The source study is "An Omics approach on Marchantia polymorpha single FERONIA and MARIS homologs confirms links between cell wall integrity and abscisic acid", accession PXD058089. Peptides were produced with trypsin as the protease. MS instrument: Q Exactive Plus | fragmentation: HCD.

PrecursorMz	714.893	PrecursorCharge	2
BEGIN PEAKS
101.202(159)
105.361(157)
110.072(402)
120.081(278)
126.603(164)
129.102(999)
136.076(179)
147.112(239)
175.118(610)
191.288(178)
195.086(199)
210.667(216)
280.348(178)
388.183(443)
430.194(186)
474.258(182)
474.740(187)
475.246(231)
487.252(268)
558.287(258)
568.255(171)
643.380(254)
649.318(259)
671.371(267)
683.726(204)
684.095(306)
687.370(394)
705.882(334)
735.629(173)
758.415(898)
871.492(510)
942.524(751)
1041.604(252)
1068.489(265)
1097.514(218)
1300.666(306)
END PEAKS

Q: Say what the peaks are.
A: 175.118 y1, 687.370 y6, 758.415 y7, 871.492 y8, 942.524 y9, 1041.604 y10, 1300.666 y13, 388.183 b4, 487.252 b5, 558.287 b6, 671.371 b7, 643.380 a7, 705.882 precursor-H2O 2+

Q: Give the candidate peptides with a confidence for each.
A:
- KGSDVAIASPLSQR (0.99)

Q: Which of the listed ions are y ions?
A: y1, y6, y7, y8, y9, y10 and y13.

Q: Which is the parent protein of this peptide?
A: Myb-like domain-containing protein (AXG93_3102s1010, A0A176WA73), residues 295 to 308.

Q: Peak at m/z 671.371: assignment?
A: The peak at m/z 671.371 is assigned to b7, which represents the first 7 residues (KGSDVAI), charge 1+.